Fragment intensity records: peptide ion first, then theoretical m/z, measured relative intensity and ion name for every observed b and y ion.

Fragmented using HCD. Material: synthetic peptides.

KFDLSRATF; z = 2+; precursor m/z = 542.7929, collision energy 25
BEGIN PEAKS
166.086|0.25 (y_1)
267.134|0.05 (y_2)
276.171|0.11 (b_2)
391.198|0.11 (b_3)
460.253|0.22 (b_8++)
494.272|0.03 (y_4)
504.282|0.03 (b_4)
581.304|0.13 (y_5)
694.388|0.24 (y_6)
747.415|0.01 (b_6)
809.415|0.71 (y_7)
818.452|0.02 (b_7)
919.500|0.22 (b_8)
956.484|1.00 (y_8)
END PEAKS

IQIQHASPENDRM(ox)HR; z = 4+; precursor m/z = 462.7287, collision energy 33
BEGIN PEAKS
175.119|0.56 (y_1)
242.150|0.61 (b_2)
308.161|0.19 (y_4++)
310.679|0.07 (b_5++)
312.178|0.09 (y_2)
346.198|0.01 (b_6++)
355.234|0.02 (b_3)
357.498|0.04 (y_8+++)
422.696|0.11 (y_6++)
455.874|0.58 (y_11+++)
459.213|0.04 (y_3)
483.293|0.02 (b_4)
487.217|0.11 (y_7++)
498.560|0.03 (y_12+++)
535.743|0.37 (y_8++)
536.255|0.29 (y_13+++)
578.941|0.08 (y_14+++)
579.259|0.67 (y_9++)
614.778|1.00 (y_10++)
620.352|0.02 (b_5)
683.307|0.82 (y_11++)
747.337|0.24 (y_12++)
END PEAKS

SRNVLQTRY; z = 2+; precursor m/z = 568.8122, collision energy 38
BEGIN PEAKS
182.081|0.31 (y_1)
244.140|0.28 (b_2)
338.182|0.08 (y_2)
358.183|0.18 (b_3)
439.230|0.21 (y_3)
457.252|0.32 (b_4)
478.275|0.37 (b_8++)
525.296|0.07 (y_8++)
567.289|0.42 (y_4)
570.336|0.77 (b_5)
680.373|0.87 (y_5)
698.394|0.67 (b_6)
779.441|0.40 (y_6)
799.442|0.22 (b_7)
893.484|1.00 (y_7)
955.543|0.13 (b_8)
END PEAKS

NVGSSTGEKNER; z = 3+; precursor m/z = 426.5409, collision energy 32
BEGIN PEAKS
175.119|0.67 (y_1)
214.119|0.09 (b_2)
304.162|0.09 (y_2)
417.209|0.39 (y_7++)
418.204|0.19 (y_3)
460.725|0.43 (y_8++)
504.241|0.17 (y_9++)
532.752|1.00 (y_10++)
546.299|0.21 (y_4)
732.363|0.59 (y_6)
833.411|0.15 (y_7)
920.443|0.12 (y_8)
END PEAKS

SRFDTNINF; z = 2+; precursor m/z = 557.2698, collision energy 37
BEGIN PEAKS
166.086|0.18 (y_1)
244.140|0.05 (b_2)
253.622|0.01 (b_4++)
280.129|0.08 (y_2)
304.145|0.01 (b_5++)
361.167|0.01 (b_6++)
391.209|0.02 (b_3)
393.213|0.01 (y_3)
417.709|0.03 (b_7++)
506.236|0.25 (b_4)
607.283|0.13 (b_5)
721.326|1.00 (b_6)
834.410|0.12 (b_7)
948.453|0.09 (b_8)
END PEAKS